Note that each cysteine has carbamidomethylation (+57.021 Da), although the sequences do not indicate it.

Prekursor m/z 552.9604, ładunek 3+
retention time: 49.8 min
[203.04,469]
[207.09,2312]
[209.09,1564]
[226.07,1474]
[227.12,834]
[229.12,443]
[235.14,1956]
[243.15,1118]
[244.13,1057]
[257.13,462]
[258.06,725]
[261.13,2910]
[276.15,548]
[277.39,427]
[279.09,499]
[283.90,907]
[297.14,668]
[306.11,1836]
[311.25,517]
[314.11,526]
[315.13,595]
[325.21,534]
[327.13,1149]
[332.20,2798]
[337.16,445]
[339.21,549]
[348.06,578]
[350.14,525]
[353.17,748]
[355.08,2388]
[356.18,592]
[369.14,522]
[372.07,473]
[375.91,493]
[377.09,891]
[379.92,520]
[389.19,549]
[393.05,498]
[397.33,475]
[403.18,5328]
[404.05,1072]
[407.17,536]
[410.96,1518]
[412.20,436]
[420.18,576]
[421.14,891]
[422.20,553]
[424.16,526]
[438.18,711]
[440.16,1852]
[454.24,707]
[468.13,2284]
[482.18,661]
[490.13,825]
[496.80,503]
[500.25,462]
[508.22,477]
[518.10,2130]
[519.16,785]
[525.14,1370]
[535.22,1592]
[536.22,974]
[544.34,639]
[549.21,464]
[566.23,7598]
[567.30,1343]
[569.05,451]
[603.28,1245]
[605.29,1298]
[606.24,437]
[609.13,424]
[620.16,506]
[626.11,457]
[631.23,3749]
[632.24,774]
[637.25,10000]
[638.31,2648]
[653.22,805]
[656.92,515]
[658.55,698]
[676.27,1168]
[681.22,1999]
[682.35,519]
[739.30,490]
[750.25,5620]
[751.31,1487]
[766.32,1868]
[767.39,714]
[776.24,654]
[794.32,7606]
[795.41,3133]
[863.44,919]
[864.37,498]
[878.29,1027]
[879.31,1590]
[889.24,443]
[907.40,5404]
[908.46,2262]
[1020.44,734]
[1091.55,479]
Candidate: LPAGEYYLLAYAANK
P(correct): 99%
Other possibilities: n/a
Modifications: none
Molecular formula: C79H117N17O22
Error: +2.1 ppm
Explained intensity: 55%
Bond coverage: 10 of 14
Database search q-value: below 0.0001
Observed mass: 1655.859 Da
Peak identities:
243.15 → y2-H2O
261.13 → y2
314.11 → y3-H2O
315.13 → y3-NH3
332.20 → y3
339.21 → b4
403.18 → y4
404.05 → y4 isotope
440.16 → a5
468.13 → b5
549.21 → y5-NH3
566.23 → y5
567.30 → y5 isotope
603.28 → a6
631.23 → b6
632.24 → b6 isotope
637.25 → y6
638.31 → y6 isotope
750.25 → y7
751.31 → y7 isotope
794.32 → b7
795.41 → b7 isotope
863.44 → y8
864.37 → y8 isotope
907.40 → b8
908.46 → b8 isotope
1020.44 → b9
1091.55 → b10

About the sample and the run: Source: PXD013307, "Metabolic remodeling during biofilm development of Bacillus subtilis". This sample is of Bacillus subtilis subsp. subtilis NCIB 3610 = ATCC 6051 = DSM 10 origin. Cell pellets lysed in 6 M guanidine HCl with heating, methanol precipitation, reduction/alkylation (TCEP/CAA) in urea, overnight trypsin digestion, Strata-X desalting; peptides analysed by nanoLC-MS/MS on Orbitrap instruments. Recorded for this sample: strain: NCIB 3610; material: pellicle biofilm cells; time: 28 h. The proteins had been digested by trypsin. Fragmented by HCD. Fragments were measured at unit resolution, so match them within 0.5 m/z.